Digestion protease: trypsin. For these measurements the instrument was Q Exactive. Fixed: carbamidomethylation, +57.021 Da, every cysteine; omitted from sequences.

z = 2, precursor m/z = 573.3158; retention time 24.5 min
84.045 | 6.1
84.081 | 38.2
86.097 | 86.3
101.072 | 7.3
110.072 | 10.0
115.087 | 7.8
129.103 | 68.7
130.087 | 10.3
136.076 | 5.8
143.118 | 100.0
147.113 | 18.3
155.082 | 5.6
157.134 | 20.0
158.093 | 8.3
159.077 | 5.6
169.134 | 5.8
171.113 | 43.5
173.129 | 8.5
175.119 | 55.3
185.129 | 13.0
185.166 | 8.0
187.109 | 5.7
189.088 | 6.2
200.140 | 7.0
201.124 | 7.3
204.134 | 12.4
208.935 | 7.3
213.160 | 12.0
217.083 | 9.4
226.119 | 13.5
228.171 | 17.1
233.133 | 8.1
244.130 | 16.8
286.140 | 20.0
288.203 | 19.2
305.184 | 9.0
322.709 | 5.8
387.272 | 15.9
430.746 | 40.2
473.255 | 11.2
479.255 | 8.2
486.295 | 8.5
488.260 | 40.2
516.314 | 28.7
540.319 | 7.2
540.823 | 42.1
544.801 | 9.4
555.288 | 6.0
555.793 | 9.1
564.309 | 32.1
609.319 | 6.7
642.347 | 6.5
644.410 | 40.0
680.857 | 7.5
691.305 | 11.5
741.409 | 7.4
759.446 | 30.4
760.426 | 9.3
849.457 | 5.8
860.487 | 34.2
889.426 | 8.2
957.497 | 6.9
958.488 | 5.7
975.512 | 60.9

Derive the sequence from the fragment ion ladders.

The precursor ion at m/z 573.3158 carries charge 2+, so its neutral mass is 1144.617 Da.

y-ion ladder, read starting at the C-terminus, from H2O plus a proton (19.018):
y1 175.119: +156.101 = R
y2 288.203: +113.084 = L/I
y3 387.272: +99.069 = V
y4 516.314: +129.042 = E
y5 644.410: +128.096 = K
y7 860.487: +216.077 = maybe D + T, or E + S; order not shown
y8 975.512: +115.025 = D
Delta (MH+ - last y): 170.11 = maybe A + V, or G + L/I; order not shown

b ladder, starting at 1.007 for a proton, read from the N-terminus:
b2 171.113: +170.106 = maybe A + V, or G + L/I; order not shown
b3 286.140: +115.027 = D

Combined: {170.106}D{216.077}KEVLR. These steps give only the mass of each gap. Read L as L or I.

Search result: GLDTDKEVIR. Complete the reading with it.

GL accounts for the 170.106 gap (calc. 170.106).
TD accounts for the 216.077 gap (calc. 216.075).
Whole peptide: calculated 1144.609 Da, measured 1144.617.

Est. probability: 99%
Peaks accounted for:
mz,ion
175.119,y1
288.203,y2
387.272,y3
516.314,y4
644.410,y5
322.709,y5^2+
860.487,y7
430.746,y7^2+
975.512,y8
488.260,y8^2+
544.801,y9^2+
171.113,b2
286.140,b3
158.093,y1-NH3
957.497,y8-H2O
958.488,y8-NH3
479.255,y8-H2O^2+
143.118,a2
564.309,parent-H2O^2+
185.166,int(VI-CO)
189.088,int(DT-CO)
213.160,int(VI)
217.083,int(DT)
244.130,int(DK)
84.045,immonium E-H2O
84.081,immonium K-NH3
86.097,immonium L/I